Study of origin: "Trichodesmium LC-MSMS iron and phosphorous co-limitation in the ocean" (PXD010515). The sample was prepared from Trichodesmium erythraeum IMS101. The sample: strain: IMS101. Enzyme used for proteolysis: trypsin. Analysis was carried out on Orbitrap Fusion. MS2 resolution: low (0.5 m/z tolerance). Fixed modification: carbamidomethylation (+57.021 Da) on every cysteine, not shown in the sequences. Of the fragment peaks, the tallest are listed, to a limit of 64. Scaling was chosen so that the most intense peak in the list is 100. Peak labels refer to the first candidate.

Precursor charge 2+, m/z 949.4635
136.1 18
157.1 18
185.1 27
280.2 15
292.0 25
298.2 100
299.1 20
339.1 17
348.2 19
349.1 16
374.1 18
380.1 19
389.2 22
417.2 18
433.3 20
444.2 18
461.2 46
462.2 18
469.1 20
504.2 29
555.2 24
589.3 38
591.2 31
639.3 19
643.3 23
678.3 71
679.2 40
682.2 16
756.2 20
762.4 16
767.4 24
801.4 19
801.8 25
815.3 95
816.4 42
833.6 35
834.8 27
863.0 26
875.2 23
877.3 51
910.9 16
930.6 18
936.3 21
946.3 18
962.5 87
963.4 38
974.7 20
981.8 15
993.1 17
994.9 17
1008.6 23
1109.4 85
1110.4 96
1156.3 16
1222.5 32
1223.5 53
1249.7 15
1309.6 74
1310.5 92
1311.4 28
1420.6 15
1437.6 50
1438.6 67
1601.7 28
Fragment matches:
y3 +QNR: 417.2
y4 +S: 504.2
y5 +S: 591.2
y6 +S: 678.3
y7 +H: 815.3
y8 +F: 962.5
y9 +F: 1109.4
y9^2: 555.2
y10 +L: 1222.5
y11 +S: 1309.6
y12 +Q: 1437.6
y13^2 +Y: 801.4
b2 +SP: 185.1
b3 +L: 298.2
b4 +Y: 461.2
b5 +Q: 589.3
y12-NH3: 1420.6
b3-H2O: 280.2
b4-NH3: 444.2
a4: 433.3
a2 or y1-H2O: 157.1
immonium Y: 136.1
b4 iso1: 462.2
y6 iso1: 679.2
y7 iso1: 816.4
y8 iso1: 963.4
Top candidate: SPLYQSLFFHSSSQNR (prob. 0.99)
Chemical formula: C85H124N24O26; Monoisotopic mass: 1896.9119 Da; Error: +0.3 ppm; Intensity explained: 51%; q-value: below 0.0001; Protein match: Phycobilisome linker polypeptide (Tery_0985, Q117F9); Position in protein: 78-93; Observed mass: 1896.912 Da